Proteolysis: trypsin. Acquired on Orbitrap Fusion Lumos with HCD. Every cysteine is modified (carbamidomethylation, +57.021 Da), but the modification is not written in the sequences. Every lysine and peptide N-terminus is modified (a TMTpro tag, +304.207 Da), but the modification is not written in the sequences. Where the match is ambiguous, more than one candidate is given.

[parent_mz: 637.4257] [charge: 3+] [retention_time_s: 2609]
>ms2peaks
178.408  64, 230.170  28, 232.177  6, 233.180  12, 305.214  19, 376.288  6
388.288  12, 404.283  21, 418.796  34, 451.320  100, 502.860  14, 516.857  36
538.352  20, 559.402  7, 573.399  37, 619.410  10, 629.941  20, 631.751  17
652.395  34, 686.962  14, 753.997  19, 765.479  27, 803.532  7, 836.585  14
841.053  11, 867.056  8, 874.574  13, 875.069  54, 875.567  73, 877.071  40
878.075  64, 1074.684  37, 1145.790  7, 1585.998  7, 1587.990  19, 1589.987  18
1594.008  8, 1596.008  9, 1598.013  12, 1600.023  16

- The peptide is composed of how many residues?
  9 residues long.

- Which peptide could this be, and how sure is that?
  {"VKPVLLNSK": 0.99}

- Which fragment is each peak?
  451.320 [y1], 538.352 [y2], 652.395 [y3], 765.479 [y4], 1074.684 [y7], 753.997 [y8++], 404.283 [b1], 836.585 [b2], 418.796 [b2++], 516.857 [b4++], 1145.790 [b5], 573.399 [b5++], 629.941 [b6++], 686.962 [b7++], 376.288 [a1], 631.751 [prec-NH3+++], 305.214 [cleaved tag]

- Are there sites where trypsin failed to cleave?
  It has none.

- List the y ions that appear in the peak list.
  y1, y2, y3, y4, y7 and y8.

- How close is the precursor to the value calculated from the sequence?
  The theoretical value, m/z 637.4255, yields a relative error of +0.3 ppm.